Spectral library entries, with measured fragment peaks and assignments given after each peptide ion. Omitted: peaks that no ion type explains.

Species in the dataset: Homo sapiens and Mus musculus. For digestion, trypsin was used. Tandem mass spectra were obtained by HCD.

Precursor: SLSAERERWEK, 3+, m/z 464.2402
129.10=3[y1-H2O] 130.09=2[y1-NH3] 147.11=2[y1] 159.08=1[internal SA] 173.09=1[internal AE-CO]
173.13=67[a2] 201.09=2[internal AE] 201.12=8[b2] 435.23=2[y10+++] 435.57=2[y10+++ isotope]
452.24=2[y6++] 458.24=3[precursor-H2O+++] 488.24=1[b5] 543.77=1[y8-NH3++] 552.28=6[y8++]
586.79=6[y9-H2O++] 587.29=13[y9-NH3++] 595.80=100[y9++] 622.80=2[b10++] 643.34=1[y10-H2O++]
652.34=12[y10++]
Match confidence: 0.99

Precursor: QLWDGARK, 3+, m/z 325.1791
129.10=58[y1-H2O] 130.09=41[y1-NH3] 147.11=46[y1] 159.09=100[immonium W] 216.14=62[y4++]
224.14=14[b2-H2O] 273.65=14[y5++] 319.18=37[precursor-H2O+++] 358.18=19[y6-NH3++] 366.69=19[y6++]
431.27=50[y4] 525.24=14[b4-H2O] 546.30=44[y5]
Match confidence: 0.98

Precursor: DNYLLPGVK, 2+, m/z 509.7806
129.10=89[y1-H2O] 130.09=99[y1-NH3] 136.08=42[immonium Y] 147.11=100[y1] 155.08=11[internal PG]
202.08=16[a2] 213.05=11[b2-NH3] 230.08=58[b2] 246.18=32[y2] 254.15=16[internal PGV]
393.14=13[b3] 400.25=92[y4] 513.34=49[y5] 626.42=29[y6] 789.49=23[y7]
Match confidence: 0.99

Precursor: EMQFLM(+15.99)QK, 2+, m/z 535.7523
120.08=67[immonium F] 129.10=82[y1-H2O] 130.09=34[y1-NH3] 147.11=49[y1] 233.10=67[a2]
243.08=38[b2-H2O] 258.14=26[y2-NH3] 275.17=29[y2] 358.21=26[y3-CH4SO] 371.14=85[b3-H2O]
422.21=93[y3] 471.29=31[y4-CH4SO] 618.36=48[y5-CH4SO] 682.36=100[y5] 746.42=24[y6-CH4SO]
793.39=80[y6-NH3] 810.41=43[y6]
Match confidence: 0.99